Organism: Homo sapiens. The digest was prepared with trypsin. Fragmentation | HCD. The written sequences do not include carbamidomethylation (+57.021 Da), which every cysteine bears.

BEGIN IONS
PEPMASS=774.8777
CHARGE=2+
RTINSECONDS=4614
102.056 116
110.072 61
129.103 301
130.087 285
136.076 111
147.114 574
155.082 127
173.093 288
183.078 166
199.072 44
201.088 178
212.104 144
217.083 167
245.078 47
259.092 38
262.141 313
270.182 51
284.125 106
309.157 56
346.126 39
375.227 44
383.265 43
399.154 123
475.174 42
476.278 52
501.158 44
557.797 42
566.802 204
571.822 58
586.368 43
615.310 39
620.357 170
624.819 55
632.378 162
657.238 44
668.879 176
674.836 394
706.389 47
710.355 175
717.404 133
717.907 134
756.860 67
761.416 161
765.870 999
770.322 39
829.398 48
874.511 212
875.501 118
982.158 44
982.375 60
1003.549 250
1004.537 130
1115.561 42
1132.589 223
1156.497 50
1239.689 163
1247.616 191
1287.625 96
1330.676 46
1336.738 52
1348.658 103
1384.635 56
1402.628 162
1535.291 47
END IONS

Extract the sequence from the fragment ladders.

Precursor m/z = 774.8777, charge = 2+, neutral mass = 1547.741 Da.

y ladder as read from the C-terminus, with water plus a proton (19.018) as the base:
y1 147.114: +128.096 = K
y2 262.141: +115.027 = D
y3 375.227: +113.086 = L/I
y4 476.278: +101.051 = T
y5 632.378: +156.100 = R
y6 761.416: +129.038 = E
y7 874.511: +113.095 = L/I
y8 1003.549: +129.038 = E
y9 1132.589: +129.040 = E
y10 1247.616: +115.027 = D
y11 1348.658: +101.042 = T
Gap between the last y ion and the whole peptide (MH+): 200.09 = tentatively A + E, order unknown

We read the b series from the N-terminus, starting from a proton (1.007):
b2 201.088: +200.081 = tentatively A + E, order unknown
b? 1287.625: +1086.537 = a gap, not read here
Last b ion to whole peptide (MH+, less water): 243.11 = tentatively D + K, or G + W, order unknown

From these steps alone: <gap 200.081>TDEELERTLDK. L is written for L/I.

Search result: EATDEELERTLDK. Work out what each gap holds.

- EA: calculated 200.080, observed 200.081
Calculated mass 1547.731 Da; observed 1547.741 Da.

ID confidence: 99%
Assignments:
mz,ion
147.114,y1
262.141,y2
375.227,y3
476.278,y4
632.378,y5
761.416,y6
874.511,y7
1003.549,y8
1132.589,y9
566.802,y9^2+
1247.616,y10
1348.658,y11
674.836,y11^2+
710.355,y12^2+
201.088,b2
1287.625,b11
1402.628,b12
129.103,y1-H2O
130.087,y1-NH3
1115.561,y9-NH3
557.797,y9-H2O^2+
615.310,y10-H2O^2+
1330.676,y11-H2O
183.078,b2-H2O
284.125,b3-H2O
399.154,b4-H2O
657.238,b6-H2O
770.322,b7-H2O
1384.635,b12-H2O
102.056,a1
173.093,a2
765.870,precursor-H2O^2+
199.072,internal TD-H2O
217.083,internal TD
245.078,internal DE
259.092,internal EE
346.126,internal TDE